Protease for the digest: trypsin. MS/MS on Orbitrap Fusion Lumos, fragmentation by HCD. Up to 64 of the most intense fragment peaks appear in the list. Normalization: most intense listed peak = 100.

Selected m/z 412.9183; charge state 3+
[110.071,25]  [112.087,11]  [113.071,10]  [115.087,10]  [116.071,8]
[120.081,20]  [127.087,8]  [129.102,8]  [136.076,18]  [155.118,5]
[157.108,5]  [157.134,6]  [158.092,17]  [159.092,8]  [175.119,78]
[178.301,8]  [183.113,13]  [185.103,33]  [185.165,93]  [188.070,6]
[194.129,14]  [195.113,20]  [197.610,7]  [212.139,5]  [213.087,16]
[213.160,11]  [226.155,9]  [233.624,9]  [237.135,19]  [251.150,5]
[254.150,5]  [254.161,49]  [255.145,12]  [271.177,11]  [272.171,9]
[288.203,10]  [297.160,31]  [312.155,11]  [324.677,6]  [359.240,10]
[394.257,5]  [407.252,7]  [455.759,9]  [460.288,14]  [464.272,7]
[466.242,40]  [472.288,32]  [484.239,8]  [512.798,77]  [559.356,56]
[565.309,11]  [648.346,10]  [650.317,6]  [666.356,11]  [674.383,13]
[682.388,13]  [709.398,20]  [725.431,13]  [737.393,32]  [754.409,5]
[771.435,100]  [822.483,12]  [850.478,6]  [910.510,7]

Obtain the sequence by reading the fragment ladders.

Precursor (3+) at m/z 412.9183: neutral mass 1235.733 Da.

The y ions, taken from the C-terminus, build up from water plus a proton (19.018):
y1 175.119: +156.101 = R
y2 288.203: +113.084 = L/I
y3 359.240: +71.037 = A
y4 460.288: +101.048 = T
y5 559.356: +99.068 = V
y6 674.383: +115.027 = D
y7 771.435: +97.052 = P
The gap from the last y ion to the whole peptide (MH+) is 465.31, which corresponds to an unread stretch

Together the steps give {465.31}PDVTALR, with each open stretch written as its mass. L is written for L/I.

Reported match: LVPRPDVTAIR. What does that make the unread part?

- LVPR: calculated 465.306, observed 465.31
Whole peptide: calculated 1235.735 Da, measured 1235.733.

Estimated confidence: firm, 99%
Labelled peaks: immonium R-NH3 112.087 | y1-H2O 157.108 | y1-NH3 158.092 | y1 175.119 | a2 185.165 | int PD 213.087 | b2 213.160 | int PR 254.161 | y2-NH3 271.177 | y2 288.203 | int PDV 312.155 | y3 359.240 | y8-NH3++ 455.759 | y4 460.288 | y8++ 464.272 | int PRPD 466.242 | int PDVTA 484.239 | y9++ 512.798 | y5 559.356 | int PRPDV 565.309 | int PRPDVT 666.356 | y6 674.383 | y7-NH3 754.409 | y7 771.435 | y8-NH3 910.510